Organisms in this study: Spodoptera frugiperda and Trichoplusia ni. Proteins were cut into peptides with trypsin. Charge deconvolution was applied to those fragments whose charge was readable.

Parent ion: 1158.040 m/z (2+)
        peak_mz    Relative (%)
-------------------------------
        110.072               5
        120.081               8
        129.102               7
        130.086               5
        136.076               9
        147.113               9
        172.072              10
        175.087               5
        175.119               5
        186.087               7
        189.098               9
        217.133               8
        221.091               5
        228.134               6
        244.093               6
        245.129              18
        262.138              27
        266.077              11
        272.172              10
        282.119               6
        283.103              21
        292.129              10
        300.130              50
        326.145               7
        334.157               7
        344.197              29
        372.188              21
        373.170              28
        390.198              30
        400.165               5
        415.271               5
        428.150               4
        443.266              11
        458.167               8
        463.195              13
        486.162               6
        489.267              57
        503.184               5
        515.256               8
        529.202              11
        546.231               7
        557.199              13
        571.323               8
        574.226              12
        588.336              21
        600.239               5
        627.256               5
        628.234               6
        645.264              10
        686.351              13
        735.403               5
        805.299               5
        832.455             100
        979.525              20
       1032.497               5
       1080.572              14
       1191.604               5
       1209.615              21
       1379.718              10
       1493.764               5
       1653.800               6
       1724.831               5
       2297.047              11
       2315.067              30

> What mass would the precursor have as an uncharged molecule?
2314.065 Da = 2 × (m/z − 1.00728).

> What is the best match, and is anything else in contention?
NGQYGAAC[+57.0215]NGIETFPFVVQDK
Conf.: high
Next best: -

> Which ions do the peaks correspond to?
imm. F 120.081, y1-H2O 129.102, y1-NH3 130.086, imm. Y 136.076, y1 147.113, b2 172.072, GQ internal 186.087, FP-CO internal 217.133, YG internal 221.091, VQ internal 228.134, QD internal 244.093, FP internal 245.129, y2 262.138, b3-H2O 282.119, b3-NH3 283.103, QY internal 292.129, b3 300.130, PFV internal 344.197, y3-H2O 372.188, y3-NH3 373.170, y3 390.198, PFVV internal 443.266, b4 463.195, y4 489.267, b5-NH3 503.184, PFVVQ internal 571.323, b6-NH3 574.226, y5 588.336, b7-NH3 645.264, PFVVQD internal 686.351, y6 735.403, b8-NH3 805.299, y7 832.455, y8 979.525, y9 1080.572, y10-H2O 1191.604, y10 1209.615, y12 1379.718, y13 1493.764, y14 1653.800, y15 1724.831, parent 2315.067

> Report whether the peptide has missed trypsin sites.
No, none.

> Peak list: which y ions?
y1, y2, y3, y4, y5, y6, y7, y8, y9, y10, y12, y13, y14 and y15.

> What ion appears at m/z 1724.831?
At m/z 1724.831 the ion is y15, which denotes the last 15 residues (ACNGIETFPFVVQDK), charge 1+.

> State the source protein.
N(4)-(Beta-N-acetylglucosaminyl)-L-asparaginase (O02467, Spodoptera frugiperda), residues 288 to 308; number of other genes with the same peptide: 2.